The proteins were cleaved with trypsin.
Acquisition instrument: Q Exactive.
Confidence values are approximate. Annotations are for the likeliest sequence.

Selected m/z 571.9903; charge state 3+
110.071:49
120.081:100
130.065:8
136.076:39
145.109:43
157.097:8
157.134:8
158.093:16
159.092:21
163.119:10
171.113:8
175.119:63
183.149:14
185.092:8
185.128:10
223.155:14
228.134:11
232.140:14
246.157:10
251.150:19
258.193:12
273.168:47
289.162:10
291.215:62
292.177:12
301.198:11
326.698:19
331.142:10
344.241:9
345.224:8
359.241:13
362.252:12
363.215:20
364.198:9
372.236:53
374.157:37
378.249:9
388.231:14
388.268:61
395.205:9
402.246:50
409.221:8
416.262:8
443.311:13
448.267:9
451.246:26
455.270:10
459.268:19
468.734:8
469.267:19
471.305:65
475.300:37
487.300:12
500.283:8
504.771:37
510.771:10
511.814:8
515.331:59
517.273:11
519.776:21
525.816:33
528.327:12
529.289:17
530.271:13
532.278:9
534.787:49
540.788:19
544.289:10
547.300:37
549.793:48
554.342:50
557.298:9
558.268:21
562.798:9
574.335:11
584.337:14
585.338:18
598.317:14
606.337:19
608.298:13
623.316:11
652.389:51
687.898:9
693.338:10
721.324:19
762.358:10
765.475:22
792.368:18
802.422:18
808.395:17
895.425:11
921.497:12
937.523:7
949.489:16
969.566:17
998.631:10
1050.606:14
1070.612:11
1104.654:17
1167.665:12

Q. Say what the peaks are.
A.
110.071 → H immonium
120.081 → F immonium
145.109 → tag ion
158.093 → y1-NH3
175.119 → y1
228.134 → int(LGG)
292.177 → b1
326.698 → y6^2
345.224 → y3
363.215 → b2
402.246 → y4
515.331 → y5
529.289 → b4-H2O
547.300 → b4
584.337 → y11^2
652.389 → y6
765.475 → y7
802.422 → b7
921.497 → a8
949.489 → b8
969.566 → y9
1070.612 → y10
1167.665 → y11

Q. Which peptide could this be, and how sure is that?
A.
  [iTRAQ4plex]-FAPSPTGFLHLGGLR (confident)

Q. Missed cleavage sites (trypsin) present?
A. None.

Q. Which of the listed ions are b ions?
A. b1, b2, b4, b7 and b8.